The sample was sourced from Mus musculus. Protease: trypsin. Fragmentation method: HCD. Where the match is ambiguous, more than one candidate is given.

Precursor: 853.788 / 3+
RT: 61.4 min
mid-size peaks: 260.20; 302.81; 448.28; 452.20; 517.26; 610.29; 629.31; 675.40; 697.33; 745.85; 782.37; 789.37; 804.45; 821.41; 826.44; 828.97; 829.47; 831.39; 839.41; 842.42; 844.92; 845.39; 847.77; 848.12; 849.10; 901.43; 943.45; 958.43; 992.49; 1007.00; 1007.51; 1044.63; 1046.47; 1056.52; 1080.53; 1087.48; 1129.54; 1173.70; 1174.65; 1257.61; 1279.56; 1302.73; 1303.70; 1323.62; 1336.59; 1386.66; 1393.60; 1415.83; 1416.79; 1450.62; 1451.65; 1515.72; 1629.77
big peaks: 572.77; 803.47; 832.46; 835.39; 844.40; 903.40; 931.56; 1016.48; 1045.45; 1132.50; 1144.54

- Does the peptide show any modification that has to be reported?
  Yes; oxidation on M2.

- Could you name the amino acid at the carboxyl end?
  Lysine, i.e. K.

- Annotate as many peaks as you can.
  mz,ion
260.20,y2
448.28,y4
452.20,b7^2+
572.77,b9^2+
629.31,b10^2+
675.40,y6
803.47,y7
828.97,y14^2+
829.47,y14^2+ isotope
847.77,precursor-H2O^3+
848.12,precursor-NH3^3+
903.40,b7
931.56,y8
1007.00,b16^2+
1016.48,b8
1044.63,y9
1144.54,b9
1173.70,y10
1257.61,b10
1302.73,y11
1386.66,b11
1415.83,y12
1515.72,b12

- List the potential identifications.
  NM(ox)IREQDLQLEELKQQVSTLK
How sure: 99%
Next best: none in contention
Apparently also in the isolation window: GSLGGGFSSGGFSGGSFSR [z=2] - y6 610.29, y7 697.33, y10 958.43, y12 1132.50, y14 1336.59